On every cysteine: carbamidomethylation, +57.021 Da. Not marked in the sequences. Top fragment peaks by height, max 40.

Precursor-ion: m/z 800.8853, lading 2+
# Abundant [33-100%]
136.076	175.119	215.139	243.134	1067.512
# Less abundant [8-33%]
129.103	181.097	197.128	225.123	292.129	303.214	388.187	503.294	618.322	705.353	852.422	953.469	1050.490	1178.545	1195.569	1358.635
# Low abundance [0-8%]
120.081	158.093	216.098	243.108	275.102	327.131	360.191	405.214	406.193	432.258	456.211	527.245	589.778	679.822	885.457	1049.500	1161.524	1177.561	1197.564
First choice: ELYQNTFSDAEKR, very strong
Calculated monoisotopic mass: 1599.7529 Da
Explained intensity: 87%
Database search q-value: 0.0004
Order taken from the database: E1-L2
Peak labels:
mz,ion
120.081,F immonium
136.076,Y immonium
158.093,y1-NH3+
175.119,y1+
215.139,a2+
216.098,internal NT
225.123,b2-H2O+
243.108,internal QN
243.134,b2+
292.129,internal YQ
303.214,y2+
388.187,b3-H2O+
405.214,internal LYQ
432.258,y3+
503.294,y4+
589.778,y10-NH3++
618.322,y5+
679.822,y11++
705.353,y6+
852.422,y7+
953.469,y8+
1049.500,y9-H2O+
1050.490,y9-NH3+
1067.512,y9+
1177.561,y10-H2O+
1178.545,y10-NH3+
1195.569,y10+
1358.635,y11+

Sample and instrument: Digested with trypsin. MS instrument: Q Exactive.